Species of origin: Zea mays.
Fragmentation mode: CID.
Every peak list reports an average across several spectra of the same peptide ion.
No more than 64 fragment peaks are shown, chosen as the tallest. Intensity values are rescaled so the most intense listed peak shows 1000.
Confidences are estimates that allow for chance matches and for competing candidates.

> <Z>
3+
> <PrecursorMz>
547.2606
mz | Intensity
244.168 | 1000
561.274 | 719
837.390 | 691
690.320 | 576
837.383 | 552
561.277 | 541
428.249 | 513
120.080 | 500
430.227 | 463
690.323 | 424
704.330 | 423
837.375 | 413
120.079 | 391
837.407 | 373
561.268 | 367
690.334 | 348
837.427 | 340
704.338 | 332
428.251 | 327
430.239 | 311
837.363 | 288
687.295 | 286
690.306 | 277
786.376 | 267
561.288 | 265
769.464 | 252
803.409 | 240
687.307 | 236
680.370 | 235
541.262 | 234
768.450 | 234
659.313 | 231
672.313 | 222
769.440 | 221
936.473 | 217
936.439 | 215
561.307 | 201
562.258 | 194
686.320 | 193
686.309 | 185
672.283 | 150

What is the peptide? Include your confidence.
{"IENSPYVFEMGEPK": 0.99}

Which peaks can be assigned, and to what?
- 120.080: F immonium
- 244.168: y2
- 430.227: y4
- 541.262: b5
- 561.268: y5
- 672.313: y6-H2O
- 686.309: b6-H2O
- 687.295: b6-NH3
- 690.306: y6
- 690.320: y12-H2O^2
- 704.330: b6
- 786.376: b7-NH3
- 803.409: b7
- 837.383: y7
- 936.439: y8